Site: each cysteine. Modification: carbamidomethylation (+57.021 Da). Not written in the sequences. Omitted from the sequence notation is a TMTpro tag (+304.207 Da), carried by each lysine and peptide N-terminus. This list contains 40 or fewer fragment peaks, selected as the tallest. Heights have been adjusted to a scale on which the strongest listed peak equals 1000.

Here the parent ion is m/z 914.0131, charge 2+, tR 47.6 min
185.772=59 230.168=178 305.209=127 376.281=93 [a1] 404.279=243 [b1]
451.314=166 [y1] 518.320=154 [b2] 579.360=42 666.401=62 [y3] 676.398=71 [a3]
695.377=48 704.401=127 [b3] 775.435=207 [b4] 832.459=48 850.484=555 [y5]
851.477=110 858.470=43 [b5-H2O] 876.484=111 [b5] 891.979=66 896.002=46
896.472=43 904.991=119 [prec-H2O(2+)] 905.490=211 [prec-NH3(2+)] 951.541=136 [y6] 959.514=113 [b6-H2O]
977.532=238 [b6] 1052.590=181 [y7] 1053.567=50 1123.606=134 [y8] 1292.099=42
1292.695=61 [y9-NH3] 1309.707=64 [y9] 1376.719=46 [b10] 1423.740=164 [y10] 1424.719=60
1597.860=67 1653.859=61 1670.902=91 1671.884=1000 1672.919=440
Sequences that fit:
1. VNWATTPSSQK 99%
Chemical formula: C69[13C]14H133N17[15N]4O24
Theoretical neutral mass: 1826.0183 Da
Precursor mass error: -3.7 ppm
Cleavages seen: 8 of 10
Residues whose order the peaks leave open: P7-S8, S9-Q10

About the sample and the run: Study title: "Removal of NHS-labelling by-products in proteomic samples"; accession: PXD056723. The study's record names Homo sapiens and Bos taurus. Conditions of this sample: strain: Expi293; material: cell line tryptic peptides; treatment: Tris quench. Protein digestion was performed with trypsin. MS/MS on Orbitrap Ascend, fragmentation by HCD.